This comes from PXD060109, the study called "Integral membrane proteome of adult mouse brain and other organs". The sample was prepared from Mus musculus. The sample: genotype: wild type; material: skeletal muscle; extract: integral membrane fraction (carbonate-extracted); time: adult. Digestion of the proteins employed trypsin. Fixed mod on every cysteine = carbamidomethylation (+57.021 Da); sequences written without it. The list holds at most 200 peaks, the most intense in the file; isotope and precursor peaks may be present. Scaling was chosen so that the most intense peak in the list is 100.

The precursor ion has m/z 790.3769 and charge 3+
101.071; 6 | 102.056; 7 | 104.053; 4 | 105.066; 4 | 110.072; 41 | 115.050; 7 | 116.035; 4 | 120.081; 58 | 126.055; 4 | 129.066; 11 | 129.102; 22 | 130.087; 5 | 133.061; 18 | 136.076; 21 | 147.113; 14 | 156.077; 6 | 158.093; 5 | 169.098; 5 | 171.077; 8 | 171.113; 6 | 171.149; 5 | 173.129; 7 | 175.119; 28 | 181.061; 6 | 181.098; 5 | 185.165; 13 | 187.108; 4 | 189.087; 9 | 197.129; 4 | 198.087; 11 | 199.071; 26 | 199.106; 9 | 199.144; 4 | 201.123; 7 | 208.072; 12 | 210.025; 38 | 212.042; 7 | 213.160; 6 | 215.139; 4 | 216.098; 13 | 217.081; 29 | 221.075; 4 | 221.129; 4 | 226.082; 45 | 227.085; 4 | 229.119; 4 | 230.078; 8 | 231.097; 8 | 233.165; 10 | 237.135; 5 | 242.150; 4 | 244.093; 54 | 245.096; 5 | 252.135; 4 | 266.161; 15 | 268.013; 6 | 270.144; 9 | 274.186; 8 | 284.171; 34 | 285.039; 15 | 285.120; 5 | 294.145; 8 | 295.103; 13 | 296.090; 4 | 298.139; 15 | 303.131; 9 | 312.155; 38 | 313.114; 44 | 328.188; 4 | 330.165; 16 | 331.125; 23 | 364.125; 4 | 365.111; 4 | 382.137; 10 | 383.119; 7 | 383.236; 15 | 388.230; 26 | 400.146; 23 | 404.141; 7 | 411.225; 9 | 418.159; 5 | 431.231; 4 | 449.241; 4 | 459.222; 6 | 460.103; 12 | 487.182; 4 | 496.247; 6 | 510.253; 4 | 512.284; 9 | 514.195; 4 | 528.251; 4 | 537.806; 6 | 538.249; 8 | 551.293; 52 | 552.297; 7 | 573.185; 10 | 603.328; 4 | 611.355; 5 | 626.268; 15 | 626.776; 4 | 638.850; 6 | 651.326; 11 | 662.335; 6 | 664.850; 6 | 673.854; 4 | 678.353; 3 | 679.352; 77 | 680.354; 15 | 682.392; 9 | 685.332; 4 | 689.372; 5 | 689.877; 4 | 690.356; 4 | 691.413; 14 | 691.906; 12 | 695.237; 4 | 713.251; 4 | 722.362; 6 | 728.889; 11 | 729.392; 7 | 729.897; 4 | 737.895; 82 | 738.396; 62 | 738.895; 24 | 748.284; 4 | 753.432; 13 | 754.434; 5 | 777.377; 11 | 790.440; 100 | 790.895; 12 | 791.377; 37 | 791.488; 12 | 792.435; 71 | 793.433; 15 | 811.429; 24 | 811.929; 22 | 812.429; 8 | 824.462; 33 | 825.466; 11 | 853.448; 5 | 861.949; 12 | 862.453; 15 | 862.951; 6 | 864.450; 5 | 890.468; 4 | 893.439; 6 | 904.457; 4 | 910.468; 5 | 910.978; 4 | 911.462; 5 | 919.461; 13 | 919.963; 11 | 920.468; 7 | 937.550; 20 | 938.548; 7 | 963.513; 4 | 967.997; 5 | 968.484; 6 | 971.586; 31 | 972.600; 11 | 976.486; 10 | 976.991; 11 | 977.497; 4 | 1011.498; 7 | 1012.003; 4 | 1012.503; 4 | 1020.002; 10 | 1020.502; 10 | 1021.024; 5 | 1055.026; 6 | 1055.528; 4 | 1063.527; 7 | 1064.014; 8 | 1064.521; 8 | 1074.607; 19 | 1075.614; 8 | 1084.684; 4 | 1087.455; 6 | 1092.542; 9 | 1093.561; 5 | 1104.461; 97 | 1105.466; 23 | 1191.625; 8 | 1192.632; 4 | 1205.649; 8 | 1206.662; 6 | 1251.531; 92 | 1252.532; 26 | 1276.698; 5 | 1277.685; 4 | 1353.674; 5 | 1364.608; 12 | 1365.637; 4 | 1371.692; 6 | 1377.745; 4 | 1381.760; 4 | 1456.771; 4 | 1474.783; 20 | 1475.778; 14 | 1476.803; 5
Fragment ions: 147.113: y1, 284.171: y2, 383.236: y3, 512.284: y4, 611.355: y5, 682.392: y6, 753.432: y7, 824.462: y8, 937.550: y9, 1074.607: y10, 537.806: y10(2+), 1205.649: y11, 603.328: y11(2+), 1276.698: y12, 638.850: y12(2+), 1377.745: y13, 689.372: y13(2+), 1474.783: y14, 737.895: y14(2+), 811.429: y15(2+), 861.949: y16(2+), 919.461: y17(2+), 976.486: y18(2+), 1020.002: y19(2+), 1063.527: y20(2+), 116.035: b1, 244.093: b2, 331.125: b3, 418.159: b4, 748.284: b7, 129.102: y1-H2O, 130.087: y1-NH3, 266.161: y2-H2O, 1456.771: y14-H2O, 728.889: y14-H2O(2+), 853.448: y16-NH3(2+), 910.468: y17-H2O(2+), 1011.498: y19-NH3(2+), 226.082: b2-H2O, 313.114: b3-H2O, 400.146: b4-H2O, 514.195: b5-H2O, 216.098: a2, 303.131: a3, 242.150: internal-AAV, 252.135: internal-PTA-H2O, 270.144: internal-PTA, 328.188: internal-VEV, 404.141: internal-SSND, 651.326: internal-PTAMHI, 101.071: imm Q, 102.056: imm E, 104.053: imm M, 110.072: imm H, 120.081: imm F, 227.085: b2-H2O M+1, 245.096: b2 M+1, 689.877: y13(2+) M+1, 729.392: y14-H2O(2+) M+1, 729.897: y14-H2O(2+) M+2, 738.396: y14(2+) M+1, 738.895: y14(2+) M+2, 754.434: y7 M+1, 811.929: y15(2+) M+1, 812.429: y15(2+) M+2, 825.466: y8 M+1, 862.453: y16(2+) M+1, 862.951: y16(2+) M+2, 919.963: y17(2+) M+1, 920.468: y17(2+) M+2, 938.548: y9 M+1, 976.991: y18(2+) M+1, 977.497: y18(2+) M+2, 1012.003: y19-NH3(2+) M+1, 1012.503: y19-NH3(2+) M+2, 1020.502: y19(2+) M+1, 1075.614: y10 M+1, 1206.662: y11 M+1, 1475.778: y14 M+1
Candidate peptides:
- [Formyl]-SQSSNDTFPTAMHIAAAVEVHK (fairly confident)
Modified residues: formylation on the N-terminus; Precursor mass error: -1.2 ppm